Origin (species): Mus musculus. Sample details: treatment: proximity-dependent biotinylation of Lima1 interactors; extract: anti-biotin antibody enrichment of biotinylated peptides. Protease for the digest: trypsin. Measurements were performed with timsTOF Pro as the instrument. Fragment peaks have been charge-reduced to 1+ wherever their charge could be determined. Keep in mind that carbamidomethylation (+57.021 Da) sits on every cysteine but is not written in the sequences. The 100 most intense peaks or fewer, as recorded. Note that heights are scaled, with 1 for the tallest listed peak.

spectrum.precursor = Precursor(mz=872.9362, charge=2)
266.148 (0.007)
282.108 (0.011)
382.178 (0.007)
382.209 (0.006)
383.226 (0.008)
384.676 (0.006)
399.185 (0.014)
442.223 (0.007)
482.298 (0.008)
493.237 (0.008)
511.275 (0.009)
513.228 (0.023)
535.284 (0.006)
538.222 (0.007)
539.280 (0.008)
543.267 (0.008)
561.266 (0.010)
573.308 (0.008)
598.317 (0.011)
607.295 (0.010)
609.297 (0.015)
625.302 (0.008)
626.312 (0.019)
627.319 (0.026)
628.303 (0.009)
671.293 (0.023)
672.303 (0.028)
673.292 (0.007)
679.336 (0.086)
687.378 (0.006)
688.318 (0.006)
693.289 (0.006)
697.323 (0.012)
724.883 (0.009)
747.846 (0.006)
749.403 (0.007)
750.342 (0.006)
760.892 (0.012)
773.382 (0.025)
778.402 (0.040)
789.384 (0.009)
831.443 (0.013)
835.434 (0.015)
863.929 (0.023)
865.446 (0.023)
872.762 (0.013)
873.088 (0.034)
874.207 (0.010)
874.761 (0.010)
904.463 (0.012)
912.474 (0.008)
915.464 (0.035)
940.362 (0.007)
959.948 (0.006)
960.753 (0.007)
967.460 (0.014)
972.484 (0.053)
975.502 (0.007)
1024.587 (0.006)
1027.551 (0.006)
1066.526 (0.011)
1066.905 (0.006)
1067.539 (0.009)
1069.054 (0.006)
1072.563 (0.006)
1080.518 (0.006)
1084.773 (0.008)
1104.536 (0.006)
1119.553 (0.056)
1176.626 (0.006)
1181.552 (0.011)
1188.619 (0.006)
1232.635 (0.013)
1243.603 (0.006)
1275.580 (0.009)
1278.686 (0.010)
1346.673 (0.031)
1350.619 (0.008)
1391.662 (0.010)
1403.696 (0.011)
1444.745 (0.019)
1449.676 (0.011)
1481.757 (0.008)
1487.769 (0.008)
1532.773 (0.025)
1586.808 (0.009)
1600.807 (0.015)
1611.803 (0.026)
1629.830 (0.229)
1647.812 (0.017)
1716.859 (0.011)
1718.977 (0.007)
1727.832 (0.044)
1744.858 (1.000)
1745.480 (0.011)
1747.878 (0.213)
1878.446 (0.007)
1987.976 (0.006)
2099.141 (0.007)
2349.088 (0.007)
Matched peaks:
* 1744.858 = parent
* 1629.830 = y16
* 679.336 = y7
* 1119.553 = y11
* 972.484 = y10
* 778.402 = y8
* 915.464 = y9
* 1346.673 = y13
* 1611.803 = y16-H2O
* 1532.773 = y15
* 773.382 = b7
* 863.929 = parent-H2O^2
* 513.228 = b5
* 626.312 = b6
* 399.185 = b4
* 967.460 = b9
* 1232.635 = y12
* 1066.526 = b10
* 282.108 = b3-H2O
* 598.317 = a6
* 1067.539 = b10+i
* 535.284 = y5
Candidate: DPSVNLFGHVGSTTASR - 99%
PTMs: none
Elemental formula: C74H117N23O26
Calculated mass: 1743.8540 Da
Bond coverage: 10 of 16
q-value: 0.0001
Protein match: Lysine-specific histone demethylase 1A (Kdm1a, Q6ZQ88)
Position in protein: 673-689
Organism: Mus musculus
Observed mass: 1743.858 Da
Cleavage: one end was not made by the enzyme
Order not fixed by the main ion series: S3-V4, G11-S12, T13-R17